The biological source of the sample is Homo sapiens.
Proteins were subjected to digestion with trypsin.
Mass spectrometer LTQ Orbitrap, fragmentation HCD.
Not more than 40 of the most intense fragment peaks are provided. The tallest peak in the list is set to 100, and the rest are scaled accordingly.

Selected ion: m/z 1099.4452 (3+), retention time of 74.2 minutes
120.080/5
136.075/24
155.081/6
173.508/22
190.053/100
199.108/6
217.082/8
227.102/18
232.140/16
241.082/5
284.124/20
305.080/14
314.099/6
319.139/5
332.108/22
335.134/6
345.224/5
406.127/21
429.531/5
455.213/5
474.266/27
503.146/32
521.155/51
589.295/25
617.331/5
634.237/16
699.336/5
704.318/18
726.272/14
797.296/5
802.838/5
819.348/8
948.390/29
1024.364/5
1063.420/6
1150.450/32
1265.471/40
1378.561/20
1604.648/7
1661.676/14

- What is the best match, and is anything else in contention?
  (+42.01)-M(+15.99)DTDLYDEFGNYIGPELDSDEDDDELGR
Confidence: very strong

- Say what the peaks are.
  - 232.140: y2
- 345.224: y3
- 474.266: y4
- 589.295: y5
- 704.318: y6
- 819.348: y7
- 948.390: y8
- 1063.420: y9
- 1150.450: y10
- 1265.471: y11
- 1378.561: y12
- 1604.648: y14
- 802.838: y14^2+
- 1661.676: y15
- 190.053: b1
- 305.080: b2
- 406.127: b3
- 521.155: b4
- 634.237: b5
- 797.296: b6
- 241.082: b2-CH4SO
- 503.146: b4-H2O
- 155.081: internal-GP
- 199.108: internal-PE-CO
- 217.082: internal-DT
- 227.102: internal-PE
- 284.124: internal-GPE
- 314.099: internal-DTD-H2O
- 319.139: internal-FGN
- 332.108: internal-DTD
- 335.134: internal-GNY
- 455.213: internal-PELD
- 120.080: immonium F
- 136.075: immonium Y